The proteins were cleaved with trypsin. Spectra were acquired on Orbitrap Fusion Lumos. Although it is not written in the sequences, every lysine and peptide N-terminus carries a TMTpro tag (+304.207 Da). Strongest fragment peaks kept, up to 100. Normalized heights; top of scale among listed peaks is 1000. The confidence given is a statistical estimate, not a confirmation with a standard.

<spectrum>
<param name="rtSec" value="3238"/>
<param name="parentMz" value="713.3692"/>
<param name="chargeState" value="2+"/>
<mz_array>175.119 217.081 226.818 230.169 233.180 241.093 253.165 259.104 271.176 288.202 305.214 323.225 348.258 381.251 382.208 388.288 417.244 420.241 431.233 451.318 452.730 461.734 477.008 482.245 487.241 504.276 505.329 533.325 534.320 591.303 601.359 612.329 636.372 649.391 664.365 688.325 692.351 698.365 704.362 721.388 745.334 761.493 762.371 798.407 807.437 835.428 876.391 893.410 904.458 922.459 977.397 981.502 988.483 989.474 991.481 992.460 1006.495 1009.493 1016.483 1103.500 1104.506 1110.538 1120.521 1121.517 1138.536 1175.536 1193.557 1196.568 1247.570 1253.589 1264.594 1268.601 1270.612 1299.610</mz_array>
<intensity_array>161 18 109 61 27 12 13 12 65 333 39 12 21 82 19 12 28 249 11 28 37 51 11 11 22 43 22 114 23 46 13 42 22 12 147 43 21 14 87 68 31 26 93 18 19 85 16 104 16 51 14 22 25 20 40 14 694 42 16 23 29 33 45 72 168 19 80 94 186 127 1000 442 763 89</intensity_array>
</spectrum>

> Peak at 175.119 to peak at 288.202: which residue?
The residue mass of leucine or isoleucine (L/I) is 113.084, which matches the gap of 113.083.

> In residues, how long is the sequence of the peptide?
The peptide has 10 residues.

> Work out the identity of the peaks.
175.119 (y1+ +R), 288.202 (y2+ +L), 417.244 (y3+ +E), 504.276 (y4+ +S), 591.303 (y5+ +S), 762.371 (y7+ +GN), 893.410 (y8+ +M), 1006.495 (y9+ +L), 420.241 (b1+ +D), 533.325 (b2+ +L), 664.365 (b3+ +M), 721.388 (b4+ +G), 835.428 (b5+ +N), 922.459 (b6+ +S), 1009.493 (b7+ +S), 1138.536 (b8+ +E), 271.176 (y2-NH3+), 688.325 (y6-NH3+), 876.391 (y8-NH3+), 988.483 (y9-H2O+), 989.474 (y9-NH3+), 991.481 (b7-H2O+), 992.460 (b7-NH3+), 1120.521 (b8-H2O+), 1121.517 (b8-NH3+), 505.329 (a2+), 636.372 (a3+), 807.437 (a5+), 981.502 (a7+), 1110.538 (a8+), 704.362 (precursor-H2O++), 217.081 (internal SE), 241.093 (internal GNS-H2O), 259.104 (internal GNS), 305.214 (whole tag)

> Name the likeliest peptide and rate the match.
DLMGNSSELR [firm, 99%]

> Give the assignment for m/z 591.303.
The peak at m/z 591.303 is the ion y5+, which here means the last 5 residues (SSELR), charge 1+.